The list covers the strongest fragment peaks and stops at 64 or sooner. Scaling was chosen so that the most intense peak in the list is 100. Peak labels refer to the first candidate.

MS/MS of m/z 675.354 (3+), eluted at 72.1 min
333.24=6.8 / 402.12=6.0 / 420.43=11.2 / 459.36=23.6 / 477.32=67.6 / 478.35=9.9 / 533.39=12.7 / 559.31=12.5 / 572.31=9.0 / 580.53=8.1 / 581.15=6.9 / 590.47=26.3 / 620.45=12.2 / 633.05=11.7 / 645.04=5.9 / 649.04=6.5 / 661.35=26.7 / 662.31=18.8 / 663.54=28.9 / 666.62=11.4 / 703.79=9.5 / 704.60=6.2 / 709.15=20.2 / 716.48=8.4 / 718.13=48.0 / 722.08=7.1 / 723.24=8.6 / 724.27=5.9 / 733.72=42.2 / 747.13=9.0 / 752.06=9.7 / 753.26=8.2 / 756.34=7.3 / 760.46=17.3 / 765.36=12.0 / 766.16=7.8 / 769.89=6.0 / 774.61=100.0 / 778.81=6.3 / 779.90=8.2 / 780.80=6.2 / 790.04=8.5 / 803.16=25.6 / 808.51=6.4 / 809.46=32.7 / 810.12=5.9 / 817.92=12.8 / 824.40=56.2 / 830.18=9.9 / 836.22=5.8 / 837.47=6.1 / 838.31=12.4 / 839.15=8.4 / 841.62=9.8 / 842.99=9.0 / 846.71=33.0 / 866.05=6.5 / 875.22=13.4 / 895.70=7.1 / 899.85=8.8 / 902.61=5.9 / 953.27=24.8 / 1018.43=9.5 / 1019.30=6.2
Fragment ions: 774.61 is b(15) 2+, 477.32 is y(5), 718.13 is b(14) 2+, 846.71 is b(17) 2+, 661.35 is b(13) 2+, 590.47 is y(6), 803.16 is b(16) 2+, 459.36 is y(5)-H2O, 760.46 is y(8), 875.22 is b(18) 2+, 559.31 is y(11) 2+, 633.05 is b(12) 2+, 420.43 is y(4), 478.35 is y(5) isotope, 572.31 is y(6)-H2O, 333.24 is y(3), 866.05 is b(18)-H2O 2+, 837.47 is b(17)-H2O 2+
Match: LQSLGHDVGEIDGILGSGTR (prob. 0.90)
Formula: C85H142N26O31
Monoisotopic mass: 2023.0334 Da
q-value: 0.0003
Precursor neutral mass: 2023.040 Da
Residues the ladder does not order: L1-G9, E10-D12, T19-R20

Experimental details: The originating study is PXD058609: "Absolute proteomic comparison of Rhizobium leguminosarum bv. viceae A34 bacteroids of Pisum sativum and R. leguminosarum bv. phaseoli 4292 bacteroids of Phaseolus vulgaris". The proteins had been digested by trypsin. Mass spectrometer LTQ Orbitrap, fragmentation CID. MS2 resolution: low (0.5 m/z tolerance).